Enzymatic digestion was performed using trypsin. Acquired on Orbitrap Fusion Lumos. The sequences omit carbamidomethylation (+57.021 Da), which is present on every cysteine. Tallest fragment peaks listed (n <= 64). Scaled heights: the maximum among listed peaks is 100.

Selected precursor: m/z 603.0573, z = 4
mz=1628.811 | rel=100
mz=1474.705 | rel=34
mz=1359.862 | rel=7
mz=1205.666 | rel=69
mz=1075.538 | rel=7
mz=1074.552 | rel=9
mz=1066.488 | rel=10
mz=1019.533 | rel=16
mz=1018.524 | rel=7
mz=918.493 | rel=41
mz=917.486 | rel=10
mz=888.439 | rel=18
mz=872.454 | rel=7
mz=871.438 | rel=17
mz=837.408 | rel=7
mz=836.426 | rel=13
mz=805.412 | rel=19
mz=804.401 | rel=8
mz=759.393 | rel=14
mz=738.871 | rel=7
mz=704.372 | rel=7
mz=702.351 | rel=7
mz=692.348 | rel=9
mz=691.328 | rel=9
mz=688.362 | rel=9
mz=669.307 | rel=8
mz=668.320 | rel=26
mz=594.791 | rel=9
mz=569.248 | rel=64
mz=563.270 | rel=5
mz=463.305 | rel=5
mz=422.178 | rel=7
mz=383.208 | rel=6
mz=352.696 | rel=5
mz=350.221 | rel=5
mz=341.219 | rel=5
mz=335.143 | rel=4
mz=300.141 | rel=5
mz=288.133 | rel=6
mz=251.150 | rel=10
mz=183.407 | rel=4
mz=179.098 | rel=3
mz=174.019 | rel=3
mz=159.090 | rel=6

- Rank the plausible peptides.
  HIVIDGSNVALSHGNNLVFSCR (prob. 99%)

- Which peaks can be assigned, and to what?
  b2+ = 251.150 | y2+ = 335.143 | b3+ = 350.221 | b7-H2O++ = 352.696 | y3+ = 422.178 | b4+ = 463.305 | y4+ = 569.248 | y5+ = 668.320 | b20+++ = 692.348 | y12++ = 702.351 | b7-H2O+ = 704.372 | b8+ = 836.426 | b17++ = 871.438 | b9-H2O+ = 917.486 | y13+ = 1474.705 | b16+ = 1628.811

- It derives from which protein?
  LD08718p (Regnase-1, Q8T0D9), residues 134 to 155.